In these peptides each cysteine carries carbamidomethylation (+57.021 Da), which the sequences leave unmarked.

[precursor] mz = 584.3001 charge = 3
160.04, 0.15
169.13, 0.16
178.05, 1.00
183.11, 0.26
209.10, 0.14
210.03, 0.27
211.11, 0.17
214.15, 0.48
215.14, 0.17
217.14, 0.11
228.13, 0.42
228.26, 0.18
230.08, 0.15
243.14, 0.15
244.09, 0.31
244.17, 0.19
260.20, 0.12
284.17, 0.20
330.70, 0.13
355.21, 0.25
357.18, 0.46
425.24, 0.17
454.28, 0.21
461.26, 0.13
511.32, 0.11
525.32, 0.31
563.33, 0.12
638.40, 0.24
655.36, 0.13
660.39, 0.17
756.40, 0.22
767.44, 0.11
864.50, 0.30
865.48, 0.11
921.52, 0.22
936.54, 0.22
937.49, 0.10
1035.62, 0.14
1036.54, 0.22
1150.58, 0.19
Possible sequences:
1. LNEIMNDGPELAVAHK 99%
Mods: none
Theoretical neutral mass: 1749.8720 Da
Precursor mass error: +3.7 ppm
Cleavages seen: 12 of 15
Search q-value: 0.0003
From protein: Pheromone-binding protein Gp-9 (DBV15_09922, A0A4V3S9U5)
Position in protein: 564-579
Neutral mass: 1749.878 Da
Ion assignments: 211.11 = b2-NH3 | 228.13 = b2 | 284.17 = y2 | 355.21 = y3 | 357.18 = b3 | 454.28 = y4 | 461.26 = y9²⁺ | 525.32 = y5 | 638.40 = y6 | 767.44 = y7 | 864.50 = y8 | 921.52 = y9 | 1036.54 = y10 | 1150.58 = y11

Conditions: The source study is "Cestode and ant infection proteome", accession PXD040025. Derived from Temnothorax nylanderi. Digestion enzyme: trypsin. Acquired on Q Exactive HF with HCD.